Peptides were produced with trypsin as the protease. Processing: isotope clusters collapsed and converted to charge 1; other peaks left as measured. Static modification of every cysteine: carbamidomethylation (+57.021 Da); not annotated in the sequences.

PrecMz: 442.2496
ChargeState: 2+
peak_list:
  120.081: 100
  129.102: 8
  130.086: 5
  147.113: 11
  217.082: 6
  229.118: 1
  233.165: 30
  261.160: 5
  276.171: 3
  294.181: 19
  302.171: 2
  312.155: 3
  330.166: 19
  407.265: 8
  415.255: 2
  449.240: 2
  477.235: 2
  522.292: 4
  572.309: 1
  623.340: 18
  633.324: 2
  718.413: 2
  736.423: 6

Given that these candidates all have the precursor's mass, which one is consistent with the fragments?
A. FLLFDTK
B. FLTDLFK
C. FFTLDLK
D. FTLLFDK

It's B: FLTDLFK.

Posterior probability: 99%
Annotation: 147.113: y1 | 294.181: y2 | 407.265: y3 | 522.292: y4 | 623.340: y5 | 736.423: y6 | 261.160: b2 | 477.235: b4 | 129.102: y1-18 | 130.086: y1-17 | 276.171: y2-18 | 718.413: y6-18 | 572.309: b5-18 | 233.165: a2 | 449.240: a4 | 217.082: internal-TD | 229.118: internal-DL | 312.155: internal-LTD-18 | 330.166: internal-LTD | 120.081: imm F